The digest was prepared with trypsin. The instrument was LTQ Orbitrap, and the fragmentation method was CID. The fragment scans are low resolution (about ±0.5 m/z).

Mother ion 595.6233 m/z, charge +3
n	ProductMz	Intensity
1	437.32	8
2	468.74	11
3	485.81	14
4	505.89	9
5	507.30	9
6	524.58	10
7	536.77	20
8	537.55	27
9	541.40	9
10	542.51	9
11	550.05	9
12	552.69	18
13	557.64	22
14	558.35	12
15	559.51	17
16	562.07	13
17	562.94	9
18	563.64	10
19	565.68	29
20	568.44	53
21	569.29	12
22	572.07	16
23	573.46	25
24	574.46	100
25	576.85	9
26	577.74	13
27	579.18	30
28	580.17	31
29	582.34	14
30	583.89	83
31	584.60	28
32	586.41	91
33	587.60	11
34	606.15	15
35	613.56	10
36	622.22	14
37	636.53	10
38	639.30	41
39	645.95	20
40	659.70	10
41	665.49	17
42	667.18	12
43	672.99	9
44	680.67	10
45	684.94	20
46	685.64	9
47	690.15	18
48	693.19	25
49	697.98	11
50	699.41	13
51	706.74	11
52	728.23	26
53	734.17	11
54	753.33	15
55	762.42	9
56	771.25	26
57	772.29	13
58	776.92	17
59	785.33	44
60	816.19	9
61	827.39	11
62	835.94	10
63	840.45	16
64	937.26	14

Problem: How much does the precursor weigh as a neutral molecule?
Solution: 1783.848 Da, found by subtracting 1.00728 from the m/z and multiplying the difference by 3.

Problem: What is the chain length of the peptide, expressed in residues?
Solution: 16 residues long.

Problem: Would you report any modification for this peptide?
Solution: Yes. What should be reported: oxidation on M4.

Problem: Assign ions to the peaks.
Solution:
606.15 b5
639.30 y6
753.33 y7
785.33 y14^2
835.94 y15^2
840.45 y8

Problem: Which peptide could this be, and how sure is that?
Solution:
#1 NTDM[Oxidation]KNKPSNPSPNPK | very high